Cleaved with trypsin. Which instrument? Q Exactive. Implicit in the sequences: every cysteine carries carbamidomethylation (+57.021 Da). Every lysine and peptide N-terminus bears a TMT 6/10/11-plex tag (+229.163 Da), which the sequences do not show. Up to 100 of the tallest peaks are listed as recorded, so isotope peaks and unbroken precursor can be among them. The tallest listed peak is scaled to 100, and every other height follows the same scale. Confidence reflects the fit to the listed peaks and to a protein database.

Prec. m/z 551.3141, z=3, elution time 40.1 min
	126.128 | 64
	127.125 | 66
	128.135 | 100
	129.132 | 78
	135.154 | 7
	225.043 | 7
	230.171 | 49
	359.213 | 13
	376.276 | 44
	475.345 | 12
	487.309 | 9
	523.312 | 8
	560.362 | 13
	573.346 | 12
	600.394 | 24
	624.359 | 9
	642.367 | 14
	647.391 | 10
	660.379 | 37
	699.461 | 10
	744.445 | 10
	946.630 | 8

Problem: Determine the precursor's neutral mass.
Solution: 1650.920 Da; that is (m/z − 1.00728) times 3.

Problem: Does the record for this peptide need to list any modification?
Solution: Yes. The peptide carries the following: oxidation on M10.

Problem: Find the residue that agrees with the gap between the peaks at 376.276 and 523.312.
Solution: The peaks are 147.036 apart, matching methionine (M) with oxidation with residue mass 147.035.

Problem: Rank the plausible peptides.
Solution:
- EITSLAPSTM[Oxidation]K (0.99)

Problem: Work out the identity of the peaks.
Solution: 376.276 -> y_1; 523.312 -> y_2; 624.359 -> y_3; 359.213 -> b_1; 573.346 -> b_3; 660.379 -> b_4; 560.362 -> y_3-CH4SO; 647.391 -> y_4-CH4SO; 744.445 -> y_5-CH4SO; 642.367 -> b_4-H2O; 230.171 -> intact tag; 126.128 -> reporter ion; 127.125 -> reporter ion; 128.135 -> reporter ion; 129.132 -> reporter ion

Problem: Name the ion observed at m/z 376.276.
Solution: m/z 376.276: y_1, the last residue (K), charge 1+.